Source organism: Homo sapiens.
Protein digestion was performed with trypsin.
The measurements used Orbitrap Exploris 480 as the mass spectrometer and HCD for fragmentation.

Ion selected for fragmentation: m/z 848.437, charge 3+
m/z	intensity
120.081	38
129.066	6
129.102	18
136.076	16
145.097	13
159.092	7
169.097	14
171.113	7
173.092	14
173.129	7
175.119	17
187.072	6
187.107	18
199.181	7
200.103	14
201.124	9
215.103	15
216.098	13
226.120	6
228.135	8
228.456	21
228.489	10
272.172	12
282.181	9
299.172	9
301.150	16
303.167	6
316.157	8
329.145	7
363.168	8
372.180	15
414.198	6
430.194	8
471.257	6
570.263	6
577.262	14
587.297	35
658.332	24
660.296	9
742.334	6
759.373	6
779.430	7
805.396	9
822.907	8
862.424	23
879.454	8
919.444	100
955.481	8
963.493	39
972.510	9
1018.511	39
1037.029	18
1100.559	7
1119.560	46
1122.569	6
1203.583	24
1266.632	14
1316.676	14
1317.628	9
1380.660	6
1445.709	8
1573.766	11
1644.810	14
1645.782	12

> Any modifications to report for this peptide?
None.

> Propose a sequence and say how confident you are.
- TAQAVFPAIAQEICQEEVSRPAGK (confident)

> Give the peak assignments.
y18^2 (963.493), imm(F) (120.081), y11 (1203.583), y1-H2O (129.102), y2-NH3 (187.107), y19^2 (1037.029), b3 (301.150), y12 (1316.676), y15 (1644.810), b2 (173.092), a2 (145.097), y14 (1573.766), internal PAI (282.181), y9 (972.510), internal QAV (299.172), y13 (1445.709), y16^2 (879.454), y9-NH3 (955.481), y15^2 (822.907), internal AQE (329.145), b5 (471.257), internal PAG (226.120)

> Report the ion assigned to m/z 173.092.
The annotation at m/z 173.092 is b2, which stands for the first 2 residues (TA), charge 1+.